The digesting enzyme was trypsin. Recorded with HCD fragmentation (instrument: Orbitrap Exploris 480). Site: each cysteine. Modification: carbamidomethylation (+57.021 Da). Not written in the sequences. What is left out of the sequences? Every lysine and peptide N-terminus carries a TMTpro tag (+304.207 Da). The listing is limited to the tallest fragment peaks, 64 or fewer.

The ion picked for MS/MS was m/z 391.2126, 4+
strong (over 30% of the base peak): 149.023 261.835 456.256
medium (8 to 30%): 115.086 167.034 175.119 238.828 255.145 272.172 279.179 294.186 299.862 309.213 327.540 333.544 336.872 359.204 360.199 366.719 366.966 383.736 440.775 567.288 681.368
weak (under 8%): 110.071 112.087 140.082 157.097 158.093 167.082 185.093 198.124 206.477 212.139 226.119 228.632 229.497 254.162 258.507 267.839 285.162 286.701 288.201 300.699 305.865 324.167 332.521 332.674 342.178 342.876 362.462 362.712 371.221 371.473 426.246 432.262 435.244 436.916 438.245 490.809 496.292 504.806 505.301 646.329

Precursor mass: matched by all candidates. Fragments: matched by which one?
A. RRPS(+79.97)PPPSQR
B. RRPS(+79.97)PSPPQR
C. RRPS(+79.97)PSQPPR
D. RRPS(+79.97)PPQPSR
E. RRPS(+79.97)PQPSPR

E - RRPS(+79.97)PQPSPR.

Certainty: 0.99
Assigned peaks: {"imm. R-17": 112.087, "y1-17": 158.093, "y1": 175.119, "b2^3": 206.477, "y4^2": 228.632, "b3^3": 238.828, "y2-18": 254.162, "y2-17": 255.145, "y2": 272.172, "b2-17^2": 300.699, "b2^2": 309.213, "y6-17^2": 332.674, "y3-17": 342.178, "y3": 359.204, "parent-98^4": 366.719, "parent-98^4 iso1": 366.966, "y4-18": 438.245, "b5-98^2": 440.775, "y4": 456.256, "b6-98^2": 504.806, "y5-17": 567.288, "y6": 681.368}